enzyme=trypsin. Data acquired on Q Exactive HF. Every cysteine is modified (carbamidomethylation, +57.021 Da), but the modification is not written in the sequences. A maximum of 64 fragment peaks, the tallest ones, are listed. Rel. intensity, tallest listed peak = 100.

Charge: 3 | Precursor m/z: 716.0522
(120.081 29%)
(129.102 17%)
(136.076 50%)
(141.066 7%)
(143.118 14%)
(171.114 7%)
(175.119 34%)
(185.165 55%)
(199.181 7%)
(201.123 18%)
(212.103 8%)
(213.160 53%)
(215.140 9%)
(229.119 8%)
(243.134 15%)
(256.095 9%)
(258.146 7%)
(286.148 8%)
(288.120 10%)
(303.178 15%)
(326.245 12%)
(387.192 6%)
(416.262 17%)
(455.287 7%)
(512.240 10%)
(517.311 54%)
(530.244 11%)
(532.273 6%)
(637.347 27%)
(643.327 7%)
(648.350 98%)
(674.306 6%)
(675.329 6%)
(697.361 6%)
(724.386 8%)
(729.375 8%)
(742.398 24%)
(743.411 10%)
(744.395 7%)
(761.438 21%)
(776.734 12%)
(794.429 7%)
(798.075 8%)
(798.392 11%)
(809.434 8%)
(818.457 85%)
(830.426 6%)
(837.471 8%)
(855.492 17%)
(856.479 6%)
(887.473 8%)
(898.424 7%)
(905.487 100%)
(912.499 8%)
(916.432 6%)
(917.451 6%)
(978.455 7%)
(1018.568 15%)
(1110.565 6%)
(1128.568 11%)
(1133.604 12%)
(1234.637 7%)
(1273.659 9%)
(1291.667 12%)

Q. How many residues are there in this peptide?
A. 20 residues long.

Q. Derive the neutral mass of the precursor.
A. 2145.135 Da, from (m/z − 1.00728) × 3.

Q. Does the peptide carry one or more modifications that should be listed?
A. None.

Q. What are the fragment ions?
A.
- y1, 175.119
- y2, 303.178
- y3, 416.262
- y4, 517.311
- y5, 648.350
- y6, 761.438
- y7, 818.457
- y8, 905.487
- y9, 1018.568
- y10, 1133.604
- y11, 1234.637
- y12, 1291.667
- b2, 213.160
- b3, 326.245
- b4, 455.287
- b7, 742.398
- b8, 855.492
- b9, 912.499
- b11, 1128.568
- y2-NH3, 286.148
- y8-H2O, 887.473
- y12-H2O, 1273.659
- b7-H2O, 724.386
- b8-H2O, 837.471
- b11-H2O, 1110.565
- a2, 185.165
- internal LG-CO, 143.118
- internal LG, 171.114
- internal LS, 201.123
- internal TL, 215.140
- internal DL, 229.119
- internal LE, 243.134
- internal LSG, 258.146
- internal TAD, 288.120

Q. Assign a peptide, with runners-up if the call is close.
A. VLLETADLGTDLSGIMTLQR
P(correct): 99%

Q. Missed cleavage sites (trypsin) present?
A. No missed cleavages.

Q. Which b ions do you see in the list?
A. b2, b3, b4, b7, b8, b9 and b11.